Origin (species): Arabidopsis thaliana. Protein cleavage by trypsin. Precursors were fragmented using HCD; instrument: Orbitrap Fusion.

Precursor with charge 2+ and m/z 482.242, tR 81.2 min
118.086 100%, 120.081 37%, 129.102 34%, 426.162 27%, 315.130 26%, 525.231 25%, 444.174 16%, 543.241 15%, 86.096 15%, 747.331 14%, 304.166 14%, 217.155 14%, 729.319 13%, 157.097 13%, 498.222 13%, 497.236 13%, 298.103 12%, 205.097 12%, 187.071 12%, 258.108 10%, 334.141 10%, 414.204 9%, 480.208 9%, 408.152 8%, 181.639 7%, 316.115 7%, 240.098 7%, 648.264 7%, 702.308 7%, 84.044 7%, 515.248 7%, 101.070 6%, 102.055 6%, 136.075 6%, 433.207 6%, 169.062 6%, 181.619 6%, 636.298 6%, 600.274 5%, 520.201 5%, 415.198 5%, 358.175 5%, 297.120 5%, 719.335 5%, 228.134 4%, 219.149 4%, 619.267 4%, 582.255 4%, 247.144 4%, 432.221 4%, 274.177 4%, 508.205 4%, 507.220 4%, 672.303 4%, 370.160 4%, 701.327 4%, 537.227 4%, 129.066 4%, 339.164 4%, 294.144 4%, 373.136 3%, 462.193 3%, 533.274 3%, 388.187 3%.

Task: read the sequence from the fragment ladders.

The precursor is at m/z 482.242, its charge is 2+, and its neutral mass is 962.469 Da.

We read the y series from the C-terminus, starting from water plus a proton (19.018):
y1 118.086: +99.068 = V
y2 217.155: +99.069 = V
y3 274.177: +57.022 = G
From the end of the y ladder to the whole peptide (MH+): 689.30 = a gap (residues unknown)

The b ladder begins at 1.007 (a proton) and is read from the N-terminus:
b(n) 187.071: +186.064 = possibly W, or A + D, or E + G (order not shown)
b(n) 316.115: +129.044 = E
b(n) 444.174: +128.059 = Q
b(n) 543.241: +99.067 = V
b(n) 747.331: +204.090 = possibly F + G (order not shown)
Step from the final b ion to the whole peptide (MH+ - H2O): 198.14 = perhaps V + V

The complement of y 274.177 lies 147.07 from b 543.241: F

Sequence with mass gaps: [186.064 Da]EQVFGVV.

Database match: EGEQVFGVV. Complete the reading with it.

EG weighs 186.064, for the gap of 186.064.
Calculated mass 962.471 Da; observed 962.469 Da.

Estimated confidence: 99%
Labelled peaks:
m/z 118.086: y1
m/z 217.155: y2
m/z 274.177: y3
m/z 187.071: b2
m/z 316.115: b3
m/z 444.174: b4
m/z 543.241: b5
m/z 747.331: b7
m/z 169.062: b2-H2O
m/z 298.103: b3-H2O
m/z 426.162: b4-H2O
m/z 525.231: b5-H2O
m/z 672.303: b6-H2O
m/z 729.319: b7-H2O
m/z 102.055: a1
m/z 515.248: a5
m/z 719.335: a7
m/z 129.102: GV-CO internal
m/z 157.097: GV internal
m/z 205.097: FG internal
m/z 219.149: VF-CO internal
m/z 228.134: QV internal
m/z 240.098: EQ-H2O internal
m/z 247.144: VF internal
m/z 258.108: EQ internal
m/z 297.120: GEQ-H2O internal
m/z 304.166: VFG internal
m/z 315.130: GEQ internal
m/z 432.221: QVFG internal
m/z 84.044: imm. E-H2O
m/z 101.070: imm. Q
m/z 120.081: imm. F